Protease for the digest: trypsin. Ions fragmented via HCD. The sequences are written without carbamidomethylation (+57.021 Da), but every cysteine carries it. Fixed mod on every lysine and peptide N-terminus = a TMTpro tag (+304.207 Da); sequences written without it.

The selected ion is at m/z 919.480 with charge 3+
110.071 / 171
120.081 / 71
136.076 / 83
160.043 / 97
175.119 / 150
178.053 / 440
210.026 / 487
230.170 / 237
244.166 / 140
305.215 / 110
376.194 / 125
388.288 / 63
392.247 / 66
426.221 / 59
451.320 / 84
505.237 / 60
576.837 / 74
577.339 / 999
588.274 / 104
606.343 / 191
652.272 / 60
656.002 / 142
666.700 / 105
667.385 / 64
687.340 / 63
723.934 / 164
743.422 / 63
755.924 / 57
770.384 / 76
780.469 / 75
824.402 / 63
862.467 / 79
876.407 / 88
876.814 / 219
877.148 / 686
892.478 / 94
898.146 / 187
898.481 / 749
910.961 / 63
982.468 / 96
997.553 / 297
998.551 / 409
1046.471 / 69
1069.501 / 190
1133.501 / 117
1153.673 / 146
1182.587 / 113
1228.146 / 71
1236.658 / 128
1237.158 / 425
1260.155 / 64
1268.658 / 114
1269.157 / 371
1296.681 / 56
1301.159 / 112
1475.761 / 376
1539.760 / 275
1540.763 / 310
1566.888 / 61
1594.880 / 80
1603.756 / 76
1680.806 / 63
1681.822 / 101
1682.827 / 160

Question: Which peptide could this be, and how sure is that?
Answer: SVDKDPM[+15.9949]LLSGTHVM[+15.9949]EGSGR
Certainty: confident, 99%

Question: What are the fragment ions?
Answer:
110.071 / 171 [imm H]
120.081 / 71 [?]
136.076 / 83 [?]
160.043 / 97 [?]
175.119 / 150 [y1]
178.053 / 440 [?]
210.026 / 487 [?]
230.170 / 237 [?]
244.166 / 140 [?]
305.215 / 110 [tag ion]
376.194 / 125 [y4]
388.288 / 63 [?]
392.247 / 66 [b1]
426.221 / 59 [?]
451.320 / 84 [?]
505.237 / 60 [y5]
576.837 / 74 [?]
577.339 / 999 [b5 2+]
588.274 / 104 [y6-CH4SO]
606.343 / 191 [b3]
652.272 / 60 [y6]
656.002 / 142 [?]
666.700 / 105 [?]
667.385 / 64 [?]
687.340 / 63 [y7-CH4SO]
723.934 / 164 [?]
743.422 / 63 [?]
755.924 / 57 [b8 2+]
770.384 / 76 [?]
780.469 / 75 [?]
824.402 / 63 [y8-CH4SO]
862.467 / 79 [?]
876.407 / 88 [?]
876.814 / 219 [?]
877.148 / 686 [?]
892.478 / 94 [?]
898.146 / 187 [p-CH4SO 3+]
898.481 / 749 [?]
910.961 / 63 [?]
982.468 / 96 [y10-CH4SO]
997.553 / 297 [?]
998.551 / 409 [?]
1046.471 / 69 [y10]
1069.501 / 190 [y11-CH4SO]
1133.501 / 117 [y11]
1153.673 / 146 [b5]
1182.587 / 113 [y12-CH4SO]
1228.146 / 71 [?]
1236.658 / 128 [?]
1237.158 / 425 [?]
1260.155 / 64 [?]
1268.658 / 114 [?]
1269.157 / 371 [?]
1296.681 / 56 [?]
1301.159 / 112 [?]
1475.761 / 376 [?]
1539.760 / 275 [y15-CH4SO]
1540.763 / 310 [y15-CH4SO iso1]
1566.888 / 61 [?]
1594.880 / 80 [?]
1603.756 / 76 [y15]
1680.806 / 63 [?]
1681.822 / 101 [?]
1682.827 / 160 [?]

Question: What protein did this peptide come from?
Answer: Plasma membrane calcium-transporting ATPase 2 (Atp2b2, Q9R0K7, Mus musculus), residues 251 to 270.

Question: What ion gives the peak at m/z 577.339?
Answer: The identity of the m/z 577.339 peak is b5 2+: the first 5 residues (SVDKD), charge 2+.